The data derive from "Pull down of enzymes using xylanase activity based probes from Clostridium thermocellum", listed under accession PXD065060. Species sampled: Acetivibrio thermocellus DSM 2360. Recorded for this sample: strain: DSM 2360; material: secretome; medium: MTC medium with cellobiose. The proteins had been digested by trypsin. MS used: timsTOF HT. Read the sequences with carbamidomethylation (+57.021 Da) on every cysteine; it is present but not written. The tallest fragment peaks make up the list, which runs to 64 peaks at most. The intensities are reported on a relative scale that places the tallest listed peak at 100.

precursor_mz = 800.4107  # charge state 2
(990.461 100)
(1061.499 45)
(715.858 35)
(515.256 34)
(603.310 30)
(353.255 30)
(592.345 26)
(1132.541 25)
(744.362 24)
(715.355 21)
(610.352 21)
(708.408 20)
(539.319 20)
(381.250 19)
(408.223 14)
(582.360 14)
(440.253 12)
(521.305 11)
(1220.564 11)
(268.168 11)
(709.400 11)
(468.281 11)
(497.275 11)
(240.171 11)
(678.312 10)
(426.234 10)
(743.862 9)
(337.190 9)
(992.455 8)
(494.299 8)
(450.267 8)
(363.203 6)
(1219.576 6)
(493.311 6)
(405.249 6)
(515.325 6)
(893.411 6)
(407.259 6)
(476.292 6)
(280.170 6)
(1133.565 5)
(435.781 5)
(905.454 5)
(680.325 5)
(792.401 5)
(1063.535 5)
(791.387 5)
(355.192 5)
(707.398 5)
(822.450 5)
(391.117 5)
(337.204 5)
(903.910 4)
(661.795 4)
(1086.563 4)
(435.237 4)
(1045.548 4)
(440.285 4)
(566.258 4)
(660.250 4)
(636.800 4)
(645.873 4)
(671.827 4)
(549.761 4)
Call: IGPISAAPNTYPNER
Est. probability: 99%
Modifications: none
Elemental formula: C70H110N20O23
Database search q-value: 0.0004
Source protein: Endo-1,4-beta-xylanase Z (xynZ, P10478)
Neutral mass: 1598.807 Da
Residues whose order the peaks leave open: N9-T10, P12-R15
Labelled peaks: 990.461 [y8] | 1061.499 [y9] | 715.858 [y13^2 M+1] | 515.256 [y4] | 353.255 [a4] | 592.345 [b7-H2O] | 1132.541 [y10] | 715.355 [y13^2] | 610.352 [b7] | 539.319 [b6] | 381.250 [b4] | 582.360 [a7] | 440.253 [internal PISAA] | 521.305 [b6-H2O] | 268.168 [b3] | 468.281 [b5] | 240.171 [a3] | 678.312 [y5] | 743.862 [y14^2] | 450.267 [b5-H2O] | 1219.576 [y11] | 893.411 [y7] | 707.398 [b8] | 440.285 [a5]